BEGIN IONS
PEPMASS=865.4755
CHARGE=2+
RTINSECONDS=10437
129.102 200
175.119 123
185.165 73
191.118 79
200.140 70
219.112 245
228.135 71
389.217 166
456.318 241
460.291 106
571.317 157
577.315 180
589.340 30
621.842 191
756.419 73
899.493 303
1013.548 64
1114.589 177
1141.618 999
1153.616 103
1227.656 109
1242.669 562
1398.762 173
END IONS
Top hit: AFLGVTPDLDVIKADR
Estimated probability: 90%
Molecular formula: C78H128N20O24; Error: -2.7 ppm; Matched intensity: 64%; Backbone bonds with an ion: 6 of 15; From protein: Membrane-bound lytic murein transglycosylase (PP_4798, Q88DM7); Location: 90-105; Organism: Pseudomonas putida; Residues the ladder does not order: A1-F2, P7-D15
What each peak is: y1 175.119; y10 1141.618; y10^2 571.317; y11 1242.669; y11^2 621.842; y13 1398.762; y14^2 756.419; b2 219.112; b4 389.217; b6 589.340; a2 191.118; int(KA) 200.140

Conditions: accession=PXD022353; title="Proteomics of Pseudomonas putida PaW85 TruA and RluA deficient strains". Taxonomy: Pseudomonas putida KT2440. Experimental condition: strain: PaW85 (KT2440 isogenic); material: whole cells; genotype: wild type; medium: M9 glucose + casamino acids; time: mid-log phase. Peptides were generated by digestion with trypsin. The instrument used was LTQ Orbitrap XL.